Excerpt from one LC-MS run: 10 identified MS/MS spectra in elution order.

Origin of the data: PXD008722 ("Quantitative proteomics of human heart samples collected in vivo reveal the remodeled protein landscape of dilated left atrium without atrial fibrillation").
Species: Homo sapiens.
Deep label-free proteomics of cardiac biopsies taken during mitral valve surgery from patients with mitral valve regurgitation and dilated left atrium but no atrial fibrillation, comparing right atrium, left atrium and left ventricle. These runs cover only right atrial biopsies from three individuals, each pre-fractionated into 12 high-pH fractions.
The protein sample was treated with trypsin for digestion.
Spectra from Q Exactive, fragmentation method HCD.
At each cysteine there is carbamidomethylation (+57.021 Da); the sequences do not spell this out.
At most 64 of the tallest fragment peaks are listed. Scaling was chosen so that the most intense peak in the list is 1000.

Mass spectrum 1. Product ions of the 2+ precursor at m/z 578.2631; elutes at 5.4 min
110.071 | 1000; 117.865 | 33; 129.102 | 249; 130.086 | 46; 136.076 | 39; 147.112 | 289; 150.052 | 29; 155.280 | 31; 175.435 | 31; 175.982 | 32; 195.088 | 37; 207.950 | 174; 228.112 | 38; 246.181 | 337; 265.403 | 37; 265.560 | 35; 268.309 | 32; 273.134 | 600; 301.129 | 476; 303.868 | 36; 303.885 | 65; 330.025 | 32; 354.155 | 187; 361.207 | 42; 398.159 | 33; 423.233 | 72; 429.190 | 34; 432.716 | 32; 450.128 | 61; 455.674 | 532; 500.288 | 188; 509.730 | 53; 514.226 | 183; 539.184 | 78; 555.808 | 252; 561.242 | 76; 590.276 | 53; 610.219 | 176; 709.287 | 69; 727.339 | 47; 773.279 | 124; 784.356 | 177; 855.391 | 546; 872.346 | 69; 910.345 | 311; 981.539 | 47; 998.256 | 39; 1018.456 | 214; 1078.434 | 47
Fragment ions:
| m/z | ion |
|---|---|
| 147.11 | y1 |
| 246.18 | y2 |
| 361.21 | y3 |
| 590.28 | y5 |
| 727.34 | y6 |
| 784.36 | y7 |
| 855.39 | y8 |
| 1018.46 | y9 |
| 509.73 | y9^2 |
| 301.13 | b2 |
| 429.19 | b4 |
| 398.16 | b7^2 |
| 910.35 | b8 |
| 455.67 | b8^2 |
| 129.10 | y1-H2O |
| 130.09 | y1-NH3 |
| 354.16 | b3-H2O |
| 273.13 | a2 |
| 195.09 | internal-GH |
| 110.07 | Imm-H |
| 136.08 | Imm-Y |
Sequence: HYAGHNDDVK - 0.99
Formula: C49H70N16O17
Precursor error: +1.0 ppm
Matched intensity: 71%
Cleavages seen: 8 of 9
Order not shown by the fragments: N6-D7

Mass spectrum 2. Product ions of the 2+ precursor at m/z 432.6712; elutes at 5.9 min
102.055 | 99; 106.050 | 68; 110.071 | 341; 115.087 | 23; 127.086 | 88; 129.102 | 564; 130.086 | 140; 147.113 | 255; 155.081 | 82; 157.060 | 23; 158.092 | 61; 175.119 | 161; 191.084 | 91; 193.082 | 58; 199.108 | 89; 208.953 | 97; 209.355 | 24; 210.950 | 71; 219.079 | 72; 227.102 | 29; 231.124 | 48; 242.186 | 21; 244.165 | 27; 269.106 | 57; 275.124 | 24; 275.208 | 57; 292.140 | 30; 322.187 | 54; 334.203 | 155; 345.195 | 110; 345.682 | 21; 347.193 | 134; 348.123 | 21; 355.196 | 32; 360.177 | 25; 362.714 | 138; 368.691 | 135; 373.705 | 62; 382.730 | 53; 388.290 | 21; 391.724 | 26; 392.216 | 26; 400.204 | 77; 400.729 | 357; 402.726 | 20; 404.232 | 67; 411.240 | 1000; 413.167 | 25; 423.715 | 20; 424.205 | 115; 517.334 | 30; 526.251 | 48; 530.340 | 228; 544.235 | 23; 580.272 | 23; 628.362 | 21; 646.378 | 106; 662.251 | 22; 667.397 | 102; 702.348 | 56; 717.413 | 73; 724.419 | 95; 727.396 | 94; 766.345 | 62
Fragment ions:
| m/z | ion |
|---|---|
| 106.05 | y1 |
| 193.08 | y2 |
| 269.11 | b2 |
| 110.07 | Imm-H |
Sequence: MHACTASS - 0.85
Formula: C32H53N11O13S2
Precursor error: +1.5 ppm
Matched intensity: 8%
Cleavages seen: 3 of 7
Order not shown by the fragments: M1-H2, A3-A6

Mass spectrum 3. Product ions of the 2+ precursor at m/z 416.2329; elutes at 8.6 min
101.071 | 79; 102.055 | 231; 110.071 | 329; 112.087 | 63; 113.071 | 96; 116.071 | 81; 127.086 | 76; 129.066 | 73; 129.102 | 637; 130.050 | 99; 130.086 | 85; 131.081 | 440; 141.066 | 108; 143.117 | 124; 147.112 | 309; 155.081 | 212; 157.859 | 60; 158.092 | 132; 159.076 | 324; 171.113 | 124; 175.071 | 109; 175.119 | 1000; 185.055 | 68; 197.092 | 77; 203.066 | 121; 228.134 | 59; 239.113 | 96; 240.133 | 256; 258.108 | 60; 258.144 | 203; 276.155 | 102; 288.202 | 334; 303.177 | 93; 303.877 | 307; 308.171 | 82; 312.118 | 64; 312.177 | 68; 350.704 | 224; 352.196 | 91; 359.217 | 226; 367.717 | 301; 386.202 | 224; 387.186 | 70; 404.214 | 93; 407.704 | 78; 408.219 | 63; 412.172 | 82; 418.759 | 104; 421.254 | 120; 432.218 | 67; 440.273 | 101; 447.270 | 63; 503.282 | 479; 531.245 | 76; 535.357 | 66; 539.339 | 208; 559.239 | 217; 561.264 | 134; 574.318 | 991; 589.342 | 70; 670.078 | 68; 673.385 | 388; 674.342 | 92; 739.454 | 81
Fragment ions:
| m/z | ion |
|---|---|
| 147.11 | y1 |
| 276.16 | y2 |
| 404.21 | y3 |
| 503.28 | y4 |
| 574.32 | y5 |
| 673.39 | y6 |
| 159.08 | b2 |
| 258.14 | b3 |
| 129.10 | y1-H2O |
| 130.09 | y1-NH3 |
| 386.20 | y3-H2O |
| 387.19 | y3-NH3 |
| 141.07 | b2-H2O |
| 240.13 | b3-H2O |
| 131.08 | a2 |
| 101.07 | Imm-Q |
| 102.06 | Imm-E |
Sequence: GTVAVQEK - 0.99
Formula: C35H62N10O13
Precursor error: +1.8 ppm
Matched intensity: 43%
Cleavages seen: 6 of 7
Order not shown by the fragments: G1-T2

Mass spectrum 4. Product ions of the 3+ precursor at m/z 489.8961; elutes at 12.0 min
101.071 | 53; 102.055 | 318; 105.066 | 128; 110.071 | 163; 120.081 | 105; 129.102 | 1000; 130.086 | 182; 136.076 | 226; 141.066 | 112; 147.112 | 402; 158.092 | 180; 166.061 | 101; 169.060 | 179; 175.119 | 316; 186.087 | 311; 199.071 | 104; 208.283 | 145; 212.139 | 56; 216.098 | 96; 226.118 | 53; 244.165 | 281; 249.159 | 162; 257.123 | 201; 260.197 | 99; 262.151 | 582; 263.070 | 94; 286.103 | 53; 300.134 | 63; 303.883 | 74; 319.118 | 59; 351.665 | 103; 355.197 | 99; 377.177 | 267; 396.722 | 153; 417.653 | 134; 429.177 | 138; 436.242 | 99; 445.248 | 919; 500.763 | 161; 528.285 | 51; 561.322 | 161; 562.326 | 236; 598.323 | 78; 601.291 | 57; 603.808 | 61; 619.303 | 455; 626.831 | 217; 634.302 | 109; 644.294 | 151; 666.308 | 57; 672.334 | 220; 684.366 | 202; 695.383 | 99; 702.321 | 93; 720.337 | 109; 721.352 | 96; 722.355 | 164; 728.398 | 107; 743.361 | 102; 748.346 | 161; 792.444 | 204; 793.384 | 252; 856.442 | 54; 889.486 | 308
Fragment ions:
| m/z | ion |
|---|---|
| 175.12 | y1 |
| 262.15 | y2 |
| 377.18 | y3 |
| 619.30 | y5 |
| 748.35 | y6 |
| 720.34 | b7 |
| 158.09 | y1-NH3 |
| 601.29 | y5-H2O |
| 702.32 | b7-H2O |
| 351.67 | b7-H2O^2 |
| 102.06 | Imm-E |
Sequence: KMTGSNTEEIDSR - 0.90
Formula: C57H98N18O25S
Precursor error: -0.4 ppm
Matched intensity: 22%
Cleavages seen: 5 of 12
Order not shown by the fragments: K1-T7, E9-I10

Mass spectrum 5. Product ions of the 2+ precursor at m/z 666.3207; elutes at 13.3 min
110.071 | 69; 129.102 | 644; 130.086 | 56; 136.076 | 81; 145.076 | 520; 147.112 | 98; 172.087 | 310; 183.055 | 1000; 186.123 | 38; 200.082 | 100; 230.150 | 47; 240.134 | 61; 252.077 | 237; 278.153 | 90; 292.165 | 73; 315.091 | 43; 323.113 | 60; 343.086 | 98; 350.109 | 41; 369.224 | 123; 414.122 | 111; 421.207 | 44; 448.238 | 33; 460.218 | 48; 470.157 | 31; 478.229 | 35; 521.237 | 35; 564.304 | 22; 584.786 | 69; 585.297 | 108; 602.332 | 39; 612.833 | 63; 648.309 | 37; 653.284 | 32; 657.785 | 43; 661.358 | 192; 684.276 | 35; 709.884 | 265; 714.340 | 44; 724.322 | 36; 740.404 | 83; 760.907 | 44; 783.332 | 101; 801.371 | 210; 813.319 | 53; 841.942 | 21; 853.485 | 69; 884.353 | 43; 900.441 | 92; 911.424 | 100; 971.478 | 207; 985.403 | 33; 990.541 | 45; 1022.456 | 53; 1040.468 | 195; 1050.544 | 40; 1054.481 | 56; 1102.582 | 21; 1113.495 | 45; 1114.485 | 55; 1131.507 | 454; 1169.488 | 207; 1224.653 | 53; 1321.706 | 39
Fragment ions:
| m/z | ion |
|---|---|
| 147.11 | y1 |
| 278.15 | y2 |
| 521.24 | y4 |
| 783.33 | y6 |
| 911.42 | y7 |
| 1040.47 | y8 |
| 584.79 | y9^2 |
| 292.17 | b2 |
| 421.21 | b3 |
| 1054.48 | b8 |
| 129.10 | y1-H2O |
| 130.09 | y1-NH3 |
| 1022.46 | y8-H2O |
| 136.08 | Imm-Y |
Sequence: YKEKFDNEMK - 0.90
Formula: C59H90N14O19S
Precursor error: +3.1 ppm
Matched intensity: 23%
Cleavages seen: 7 of 9
Order not shown by the fragments: F5-D6, N7-E8

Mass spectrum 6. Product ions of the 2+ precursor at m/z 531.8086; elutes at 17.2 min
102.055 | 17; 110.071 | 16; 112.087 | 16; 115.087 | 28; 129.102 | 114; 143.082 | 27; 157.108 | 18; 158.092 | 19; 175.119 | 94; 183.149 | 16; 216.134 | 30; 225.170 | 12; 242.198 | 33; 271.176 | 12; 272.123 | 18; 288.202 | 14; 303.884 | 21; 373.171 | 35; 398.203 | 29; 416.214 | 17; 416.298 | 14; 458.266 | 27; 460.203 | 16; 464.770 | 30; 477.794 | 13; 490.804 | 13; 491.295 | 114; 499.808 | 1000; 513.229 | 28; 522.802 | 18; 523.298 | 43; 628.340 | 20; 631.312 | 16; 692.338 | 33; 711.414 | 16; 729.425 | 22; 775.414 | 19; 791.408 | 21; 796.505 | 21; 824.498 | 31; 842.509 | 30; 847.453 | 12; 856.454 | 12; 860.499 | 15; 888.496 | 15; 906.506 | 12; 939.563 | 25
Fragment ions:
| m/z | ion |
|---|---|
| 175.12 | y1 |
| 288.20 | y2 |
| 906.51 | y8 |
| 775.41 | b7 |
| 888.50 | b8 |
| 157.11 | y1-H2O |
| 158.09 | y1-NH3 |
| 271.18 | y2-NH3 |
| 729.43 | y7-CH4SO |
| 842.51 | y8-CH4SO |
| 711.41 | b7-CH4SO |
| 824.50 | b8-CH4SO |
| 242.20 | a2 |
| 860.50 | a8 |
| 499.81 | precursor-CH4SO^2 |
| 522.80 | precursor-H2O^2 |
| 523.30 | precursor-NH3^2 |
| 112.09 | Imm-R-NH3 |
Sequence: RILM[Oxidation]GSTLR - 0.90
Formula: C44H83N15O13S
Precursor error: +1.0 ppm
Matched intensity: 64%
Cleavages seen: 3 of 8
Order not shown by the fragments: I2-T7

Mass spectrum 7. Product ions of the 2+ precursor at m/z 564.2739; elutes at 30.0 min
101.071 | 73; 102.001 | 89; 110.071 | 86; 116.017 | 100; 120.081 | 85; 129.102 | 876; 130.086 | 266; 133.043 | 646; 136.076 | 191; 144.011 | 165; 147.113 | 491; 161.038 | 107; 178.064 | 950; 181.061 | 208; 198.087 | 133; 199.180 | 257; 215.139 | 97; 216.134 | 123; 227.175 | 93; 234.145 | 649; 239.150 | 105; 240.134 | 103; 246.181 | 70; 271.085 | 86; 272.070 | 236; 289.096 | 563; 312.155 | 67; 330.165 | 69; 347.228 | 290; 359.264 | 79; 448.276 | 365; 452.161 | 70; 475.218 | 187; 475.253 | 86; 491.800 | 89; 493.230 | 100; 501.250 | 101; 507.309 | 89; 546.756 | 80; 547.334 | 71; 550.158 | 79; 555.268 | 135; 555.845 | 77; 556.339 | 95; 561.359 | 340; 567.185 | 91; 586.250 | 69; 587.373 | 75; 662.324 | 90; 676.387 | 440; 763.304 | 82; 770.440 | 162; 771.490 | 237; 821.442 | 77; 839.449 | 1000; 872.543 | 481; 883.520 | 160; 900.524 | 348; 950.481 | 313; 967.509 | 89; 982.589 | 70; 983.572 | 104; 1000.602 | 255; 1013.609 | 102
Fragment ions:
| m/z | ion |
|---|---|
| 147.11 | y1 |
| 234.15 | y2 |
| 347.23 | y3 |
| 448.28 | y4 |
| 561.36 | y5 |
| 676.39 | y6 |
| 839.45 | y7 |
| 967.51 | y8 |
| 289.10 | b2 |
| 452.16 | b3 |
| 567.19 | b4 |
| 129.10 | y1-H2O |
| 130.09 | y1-NH3 |
| 216.13 | y2-H2O |
| 821.44 | y7-H2O |
| 950.48 | y8-NH3 |
| 475.25 | y8-H2O^2 |
| 271.09 | b2-H2O |
| 272.07 | b2-NH3 |
| 550.16 | b4-NH3 |
| 763.30 | b6-H2O |
| 133.04 | a1 |
| 555.27 | precursor-H2O^2 |
| 215.14 | internal-LT |
| 312.16 | internal-DLT-H2O |
| 330.17 | internal-DLT |
| 493.23 | internal-YDLT |
| 101.07 | Imm-Q |
| 136.08 | Imm-Y |
Sequence: CQYDLTLSK - 0.99
Formula: C48H78N12O17S
Precursor error: +0.3 ppm
Matched intensity: 59%
Cleavages seen: 8 of 8
Order not shown by the fragments: none

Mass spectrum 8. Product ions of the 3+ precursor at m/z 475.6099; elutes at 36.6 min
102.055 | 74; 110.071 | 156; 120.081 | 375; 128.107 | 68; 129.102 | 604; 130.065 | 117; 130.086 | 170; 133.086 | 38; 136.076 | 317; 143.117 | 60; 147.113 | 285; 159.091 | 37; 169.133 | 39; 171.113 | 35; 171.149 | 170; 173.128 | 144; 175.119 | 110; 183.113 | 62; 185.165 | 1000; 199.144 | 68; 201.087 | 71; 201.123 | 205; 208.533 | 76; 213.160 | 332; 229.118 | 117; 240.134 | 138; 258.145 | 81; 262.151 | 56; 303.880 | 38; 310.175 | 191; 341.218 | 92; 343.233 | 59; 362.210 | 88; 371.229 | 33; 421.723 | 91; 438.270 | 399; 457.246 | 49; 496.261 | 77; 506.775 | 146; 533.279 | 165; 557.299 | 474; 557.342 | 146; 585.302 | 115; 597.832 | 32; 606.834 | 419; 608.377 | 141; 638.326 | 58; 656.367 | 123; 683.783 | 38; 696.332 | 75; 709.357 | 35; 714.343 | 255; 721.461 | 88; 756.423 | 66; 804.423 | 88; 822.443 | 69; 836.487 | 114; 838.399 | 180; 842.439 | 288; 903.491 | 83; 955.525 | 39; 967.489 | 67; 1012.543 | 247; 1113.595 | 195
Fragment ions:
| m/z | ion |
|---|---|
| 147.11 | y1 |
| 310.18 | y2 |
| 457.25 | y3 |
| 585.30 | y5 |
| 714.34 | y6 |
| 842.44 | y7 |
| 421.72 | y7^2 |
| 955.53 | y8 |
| 1012.54 | y9 |
| 506.78 | y9^2 |
| 1113.60 | y10 |
| 557.30 | y10^2 |
| 606.83 | y11^2 |
| 656.37 | y12^2 |
| 213.16 | b2 |
| 129.10 | y1-H2O |
| 130.09 | y1-NH3 |
| 696.33 | y6-H2O |
| 597.83 | y11-H2O^2 |
| 185.17 | a2 |
| 143.12 | internal-GL-CO |
| 171.11 | internal-GL |
| 171.15 | internal-VV-CO |
| 173.13 | internal-VT-CO |
| 183.11 | internal-VT-H2O |
| 199.14 | internal-VV |
| 201.12 | internal-VT |
| 240.13 | internal-KE-H2O |
| 258.15 | internal-KE |
| 371.23 | internal-LKE |
| 102.06 | Imm-E |
| 120.08 | Imm-F |
| 136.08 | Imm-Y |
Sequence: LVVTGLKEGAFYK - 0.99
Formula: C68H109N15O18
Precursor error: +0.3 ppm
Matched intensity: 70%
Cleavages seen: 11 of 12
Order not shown by the fragments: G9-A10

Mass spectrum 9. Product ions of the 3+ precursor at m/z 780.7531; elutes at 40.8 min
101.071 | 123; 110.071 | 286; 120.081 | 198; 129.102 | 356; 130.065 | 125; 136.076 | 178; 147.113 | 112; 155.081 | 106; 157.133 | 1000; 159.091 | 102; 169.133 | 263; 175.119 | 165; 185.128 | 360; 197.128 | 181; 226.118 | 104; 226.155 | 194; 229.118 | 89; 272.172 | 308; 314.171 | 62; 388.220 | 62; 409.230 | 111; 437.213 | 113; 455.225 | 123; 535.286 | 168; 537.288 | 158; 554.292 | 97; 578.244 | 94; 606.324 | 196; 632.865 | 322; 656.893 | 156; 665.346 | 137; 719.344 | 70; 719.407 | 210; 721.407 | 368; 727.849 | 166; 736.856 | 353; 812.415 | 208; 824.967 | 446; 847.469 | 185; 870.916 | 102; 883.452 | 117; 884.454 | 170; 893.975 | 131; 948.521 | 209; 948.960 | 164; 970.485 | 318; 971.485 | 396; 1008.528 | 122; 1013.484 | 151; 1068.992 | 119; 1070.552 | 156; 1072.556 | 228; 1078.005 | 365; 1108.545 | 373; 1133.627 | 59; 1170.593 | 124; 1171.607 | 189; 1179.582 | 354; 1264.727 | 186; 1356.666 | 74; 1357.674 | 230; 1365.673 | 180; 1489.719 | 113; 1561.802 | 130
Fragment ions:
| m/z | ion |
|---|---|
| 147.11 | y1 |
| 388.22 | y4 |
| 535.29 | y5 |
| 606.32 | y6 |
| 719.41 | y7 |
| 847.47 | y8 |
| 948.52 | y9 |
| 1108.55 | y10 |
| 1179.58 | y11 |
| 1365.67 | y13 |
| 1561.80 | y15 |
| 893.98 | y17^2 |
| 1008.53 | y20^2 |
| 1072.56 | y22^2 |
| 197.13 | b2 |
| 554.29 | b7 |
| 129.10 | y1-H2O |
| 169.13 | a2 |
| 226.16 | a3 |
| 226.12 | internal-PGA |
| 455.23 | internal-PGAGTA |
| 101.07 | Imm-Q |
| 120.08 | Imm-F |
Sequence: VPGAGTAPKPVSVACTQLAFSGPK - 0.99
Formula: C104H170N28O31S
Precursor error: +2.9 ppm
Matched intensity: 34%
Cleavages seen: 14 of 23
Order not shown by the fragments: V1-P2, G3-A4, G5-A7, P8-K9, P10-V11, S12-V13, S21-P23

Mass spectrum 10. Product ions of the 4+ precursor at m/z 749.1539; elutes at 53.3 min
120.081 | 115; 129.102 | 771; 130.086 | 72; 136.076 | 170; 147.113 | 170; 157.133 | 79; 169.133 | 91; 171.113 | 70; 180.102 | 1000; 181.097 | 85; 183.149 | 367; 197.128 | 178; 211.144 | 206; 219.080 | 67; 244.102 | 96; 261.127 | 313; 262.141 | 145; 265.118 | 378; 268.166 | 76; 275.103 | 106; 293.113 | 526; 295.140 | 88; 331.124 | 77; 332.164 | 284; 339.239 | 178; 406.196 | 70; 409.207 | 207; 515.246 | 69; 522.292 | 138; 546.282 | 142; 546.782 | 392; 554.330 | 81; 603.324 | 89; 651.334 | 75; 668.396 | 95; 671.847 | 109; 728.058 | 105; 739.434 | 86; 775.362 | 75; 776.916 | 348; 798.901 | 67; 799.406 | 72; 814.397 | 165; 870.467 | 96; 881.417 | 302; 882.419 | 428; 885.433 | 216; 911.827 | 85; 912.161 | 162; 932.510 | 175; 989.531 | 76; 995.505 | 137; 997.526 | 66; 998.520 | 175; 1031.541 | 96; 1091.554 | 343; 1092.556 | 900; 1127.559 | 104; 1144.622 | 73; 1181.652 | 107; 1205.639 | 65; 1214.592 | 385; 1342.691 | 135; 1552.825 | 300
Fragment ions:
| m/z | ion |
|---|---|
| 147.11 | y1 |
| 262.14 | y2 |
| 409.21 | y3 |
| 522.29 | y4 |
| 651.33 | y5 |
| 814.40 | y6 |
| 885.43 | y7 |
| 998.52 | y8 |
| 1127.56 | y9 |
| 1214.59 | y10 |
| 1342.69 | y11 |
| 671.85 | y11^2 |
| 1552.83 | y13 |
| 776.92 | y13^2 |
| 932.51 | y16^2 |
| 989.53 | y17^2 |
| 911.83 | y24^3 |
| 261.13 | b2 |
| 332.16 | b3 |
| 775.36 | b7 |
| 129.10 | y1-H2O |
| 130.09 | y1-NH3 |
| 197.13 | b2-CH4SO |
| 268.17 | b3-CH4SO |
| 331.12 | internal-SNE |
| 339.24 | internal-PLK |
| 406.20 | internal-YEI |
| 668.40 | internal-PLKSEL |
| 120.08 | Imm-F |
| 136.08 | Imm-Y |
| 912.16 | y24^3 iso1 |
Sequence: LM[Oxidation]ALSNEIKNPTIPLKSELAYEIFDK - 0.99
Formula: C136H221N31O42S
Precursor error: +1.1 ppm
Matched intensity: 45%
Cleavages seen: 17 of 25
Order not shown by the fragments: L1-M2, L4-E7, I8-K9, P11-I13, P14-L15